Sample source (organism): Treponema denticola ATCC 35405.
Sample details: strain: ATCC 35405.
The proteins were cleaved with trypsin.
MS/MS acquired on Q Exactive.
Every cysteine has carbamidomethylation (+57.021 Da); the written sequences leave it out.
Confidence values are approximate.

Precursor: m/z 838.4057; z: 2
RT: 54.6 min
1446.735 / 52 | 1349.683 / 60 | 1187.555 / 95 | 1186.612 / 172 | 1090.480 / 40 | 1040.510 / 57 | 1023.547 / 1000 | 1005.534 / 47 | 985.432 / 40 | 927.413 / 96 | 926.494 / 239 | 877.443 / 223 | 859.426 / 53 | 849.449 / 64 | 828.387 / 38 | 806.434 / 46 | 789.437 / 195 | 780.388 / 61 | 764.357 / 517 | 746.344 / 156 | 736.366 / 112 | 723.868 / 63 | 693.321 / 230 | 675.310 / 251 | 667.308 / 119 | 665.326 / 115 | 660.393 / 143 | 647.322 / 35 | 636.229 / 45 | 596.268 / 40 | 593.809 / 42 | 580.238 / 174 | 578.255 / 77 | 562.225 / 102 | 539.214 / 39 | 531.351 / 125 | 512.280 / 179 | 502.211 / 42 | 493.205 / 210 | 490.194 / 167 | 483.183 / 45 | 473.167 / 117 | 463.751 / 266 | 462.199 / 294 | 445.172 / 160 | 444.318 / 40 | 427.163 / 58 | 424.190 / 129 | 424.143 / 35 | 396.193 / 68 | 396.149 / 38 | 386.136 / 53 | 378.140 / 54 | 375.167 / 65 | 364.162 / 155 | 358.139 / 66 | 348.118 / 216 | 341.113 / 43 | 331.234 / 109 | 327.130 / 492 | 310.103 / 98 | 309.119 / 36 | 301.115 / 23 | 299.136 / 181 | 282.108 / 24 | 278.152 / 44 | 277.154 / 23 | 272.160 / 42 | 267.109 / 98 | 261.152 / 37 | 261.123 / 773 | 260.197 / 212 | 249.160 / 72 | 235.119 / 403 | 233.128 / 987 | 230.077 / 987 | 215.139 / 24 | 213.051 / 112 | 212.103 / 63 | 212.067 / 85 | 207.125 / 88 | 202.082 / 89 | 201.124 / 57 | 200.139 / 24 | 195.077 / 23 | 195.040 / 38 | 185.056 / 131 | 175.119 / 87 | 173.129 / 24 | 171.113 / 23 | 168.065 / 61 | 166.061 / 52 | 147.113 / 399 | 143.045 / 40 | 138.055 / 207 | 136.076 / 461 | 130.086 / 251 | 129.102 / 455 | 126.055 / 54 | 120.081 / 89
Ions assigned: y9 at 1023.547, b2 at 230.077, PY-CO internal at 233.128, PY internal at 261.123, b3 at 327.130, Y immonium at 136.076, y1-H2O at 129.102, PH internal at 235.119, y1 at 147.113, a4 at 462.199, y8 2+ at 463.751, y1-NH3 at 130.086, y8 at 926.494, PHEESL internal at 693.321, y2 at 260.197, PHEE internal at 493.205, y7 at 789.437, a3 at 299.136, y9 2+ at 512.280, PHEES internal at 580.238, y10 at 1186.612, b4 at 490.194, PHE internal at 364.162, y6 at 660.393, PYY internal at 424.190, y5 at 531.351, b4-NH3 at 473.167, b2-NH3 at 213.051, y3 at 331.234, HE internal at 267.109, b3-NH3 at 310.103, a2 at 202.082, PH-CO internal at 207.125, b2-H2O at 212.067, NPY internal at 375.167, y12 2+ at 723.868, NP internal at 212.103, y11 at 1349.683, SL internal at 201.124, HEE-H2O internal at 378.140, y12 at 1446.735, y9-H2O at 1005.534, HEES internal at 483.183, b5-NH3 at 636.229, y10 2+ at 593.809, SLA internal at 272.160, y4 at 444.318, HEE internal at 396.149, b3-H2O at 309.119, SL-CO internal at 173.129
Proposed peptide: DNPYYPHEESLALK
Conf.: 99%
Other possibilities: nothing close
Chemical formula: C76H110N18O25
Precursor mass error: +4.7 ppm
Explained intensity: 72%
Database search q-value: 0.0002
Protein match: Uncharacterized protein (TDE_0994, Q73P06)
Observed mass: 1674.797 Da
Residues whose order the peaks leave open: D1-N2